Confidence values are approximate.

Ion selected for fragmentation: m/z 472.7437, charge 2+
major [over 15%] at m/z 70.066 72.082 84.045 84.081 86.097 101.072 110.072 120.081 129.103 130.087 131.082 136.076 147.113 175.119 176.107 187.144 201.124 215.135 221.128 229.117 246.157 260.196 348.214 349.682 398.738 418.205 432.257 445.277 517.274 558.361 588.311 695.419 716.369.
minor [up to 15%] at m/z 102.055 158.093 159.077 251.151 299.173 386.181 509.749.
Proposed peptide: DLQAVQDR
Match confidence: almost certain
Mods: none
Monoisotopic mass: 943.4723 Da
Order not fixed by the main ion series: D1-L2, Q6-D7
Ion assignments: 175.119 y1, 418.205 y3, 517.274 y4, 588.311 y5, 716.369 y6, 229.117 b2, 158.093 y1-NH3, 349.682 y6-H2O++, 201.124 a2, 299.173 int QAV, 72.082 Imm-V, 84.045 Imm-Q-NH3, 86.097 Imm-L/I, 101.072 Imm-Q
Probably mixed in: FTHIGQIK [z=2] - 147.113 y1, 260.196 y2, 386.181 b3, 445.277 y4, 558.361 y5, 695.419 y6

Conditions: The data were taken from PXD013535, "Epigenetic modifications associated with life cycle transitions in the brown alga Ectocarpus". Sample organism: Ectocarpus siliculosus. Sample details: strain: Ec32; material: histones from isolated nuclei; extract: acid-extracted histones, SDS-PAGE gel band, protease digest. Proteins were digested with trypsin. The instrument in this experiment was Q Exactive HF-X; ions were fragmented by HCD.